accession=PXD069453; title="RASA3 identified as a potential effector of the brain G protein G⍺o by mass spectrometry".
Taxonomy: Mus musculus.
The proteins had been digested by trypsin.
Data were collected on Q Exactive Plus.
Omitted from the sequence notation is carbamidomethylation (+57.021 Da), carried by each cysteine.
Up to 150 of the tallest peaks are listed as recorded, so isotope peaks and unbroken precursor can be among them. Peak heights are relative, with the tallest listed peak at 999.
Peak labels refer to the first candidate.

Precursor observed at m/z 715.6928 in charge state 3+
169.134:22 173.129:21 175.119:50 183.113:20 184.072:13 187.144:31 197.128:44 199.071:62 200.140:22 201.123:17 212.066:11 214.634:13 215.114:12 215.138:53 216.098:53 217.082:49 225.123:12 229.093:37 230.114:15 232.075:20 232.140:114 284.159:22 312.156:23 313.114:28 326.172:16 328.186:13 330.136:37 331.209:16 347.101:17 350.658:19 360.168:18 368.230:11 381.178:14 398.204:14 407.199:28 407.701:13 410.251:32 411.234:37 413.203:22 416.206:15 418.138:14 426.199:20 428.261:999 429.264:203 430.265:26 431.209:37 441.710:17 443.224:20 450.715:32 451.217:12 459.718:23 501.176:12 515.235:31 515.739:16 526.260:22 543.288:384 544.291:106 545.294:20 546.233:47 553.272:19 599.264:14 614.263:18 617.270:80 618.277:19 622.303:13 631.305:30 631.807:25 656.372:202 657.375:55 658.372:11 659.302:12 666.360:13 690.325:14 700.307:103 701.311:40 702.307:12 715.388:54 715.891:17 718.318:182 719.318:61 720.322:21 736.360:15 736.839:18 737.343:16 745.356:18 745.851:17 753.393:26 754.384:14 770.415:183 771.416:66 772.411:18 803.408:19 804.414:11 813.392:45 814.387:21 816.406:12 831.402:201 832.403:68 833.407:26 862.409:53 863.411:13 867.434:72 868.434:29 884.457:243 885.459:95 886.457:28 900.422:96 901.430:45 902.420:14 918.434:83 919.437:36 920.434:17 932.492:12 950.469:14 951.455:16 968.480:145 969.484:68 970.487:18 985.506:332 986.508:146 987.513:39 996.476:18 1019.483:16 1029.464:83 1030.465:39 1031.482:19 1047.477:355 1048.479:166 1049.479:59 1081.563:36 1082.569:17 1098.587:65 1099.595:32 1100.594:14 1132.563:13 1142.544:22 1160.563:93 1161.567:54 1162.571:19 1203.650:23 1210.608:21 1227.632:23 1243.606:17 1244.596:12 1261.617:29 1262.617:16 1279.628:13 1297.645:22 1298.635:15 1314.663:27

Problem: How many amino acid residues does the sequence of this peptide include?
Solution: Residues: 20.

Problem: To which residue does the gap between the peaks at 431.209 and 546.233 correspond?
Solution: Observed difference: 115.024. Matching residue: aspartate (D). Residue mass: 115.027.

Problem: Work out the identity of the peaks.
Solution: 175.119 -> y1 +R, 232.140 -> y2 +G, 331.209 -> y3 +V, 428.261 -> y4 +P, 214.634 -> y4++, 543.288 -> y5 +D, 656.372 -> y6 +I, 770.415 -> y7 +N, 884.457 -> y8 +N, 985.506 -> y9 +T, 1098.587 -> y10 +I, 1227.632 -> y11 +Q(+0.98), 1314.663 -> y12 +S, 200.140 -> b2 +KA, 360.168 -> b3 +C, 431.209 -> b4 +A, 546.233 -> b5 +D, 617.270 -> b6 +A, 718.318 -> b7 +T, 831.402 -> b8 +L, 416.206 -> b8++, 918.434 -> b9 +S, 459.718 -> b9++, 1047.477 -> b10 +Q(+0.98), 1160.563 -> b11 +I, 1261.617 -> b12 +T, 631.305 -> b12++, 745.356 -> b14++ +NN, 215.114 -> y2-NH3, 410.251 -> y4-H2O, 411.234 -> y4-NH3, 526.260 -> y5-NH3, 753.393 -> y7-NH3, 867.434 -> y8-NH3, 968.480 -> y9-NH3, 1081.563 -> y10-NH3, 1210.608 -> y11-NH3, 1297.645 -> y12-NH3, 183.113 -> b2-NH3, 599.264 -> b6-H2O, 700.307 -> b7-H2O, 350.658 -> b7-H2O++, 813.392 -> b8-H2O, 407.199 -> b8-H2O++, 900.422 -> b9-H2O, 450.715 -> b9-H2O++, 1029.464 -> b10-H2O, 515.235 -> b10-H2O++, 1142.544 -> b11-H2O, 1243.606 -> b12-H2O, 622.303 -> b12-H2O++, 736.839 -> b14-NH3++, 690.325 -> a7, 803.408 -> a8, 1019.483 -> a10, 1132.563 -> a11, 169.134 -> internal PV-CO, 173.129 -> internal LS-CO, 187.144 -> internal TL-CO, 197.128 -> internal PV, 199.071 -> internal SQ(+0.98)-H2O, 201.123 -> internal LS, 215.138 -> internal TL, 216.098 -> internal TN, 217.082 -> internal SQ(+0.98), 229.093 -> internal NN, 232.075 -> internal AC, 312.156 -> internal DPV, 326.172 -> internal IDP, 347.101 -> internal CAD, 418.138 -> internal ACAD, 443.224 -> internal ITNN, 407.701 -> b8-H2O++ iso1, 429.264 -> y4 iso1, 430.265 -> y4 iso2, 451.217 -> b9-H2O++ iso1, 515.739 -> b10-H2O++ iso1, 544.291 -> y5 iso1, 545.294 -> y5 iso2, 618.277 -> b6 iso1, 631.807 -> b12++ iso1, 657.375 -> y6 iso1, 701.311 -> b7-H2O iso1, 719.318 -> b7 iso1, 720.322 -> b7 iso2, 737.343 -> b14-NH3++ iso1, 771.416 -> y7 iso1, 804.414 -> a8 iso1, 832.403 -> b8 iso1, 833.407 -> b8 iso2, 868.434 -> y8-NH3 iso1, 885.459 -> y8 iso1, 886.457 -> y8 iso2, 901.430 -> b9-H2O iso1, 919.437 -> b9 iso1, 920.434 -> b9 iso2, 969.484 -> y9-NH3 iso1, 970.487 -> y9-NH3 iso2, 986.508 -> y9 iso1, 987.513 -> y9 iso2, 1030.465 -> b10-H2O iso1, 1048.479 -> b10 iso1, 1049.479 -> b10 iso2, 1082.569 -> y10-NH3 iso1, 1099.595 -> y10 iso1, 1100.594 -> y10 iso2, 1161.567 -> b11 iso1, 1162.571 -> b11 iso2, 1262.617 -> b12 iso1

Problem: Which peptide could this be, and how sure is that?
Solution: KACADATLSQ(+0.98)ITNNIDPVGR
Confidence: near certain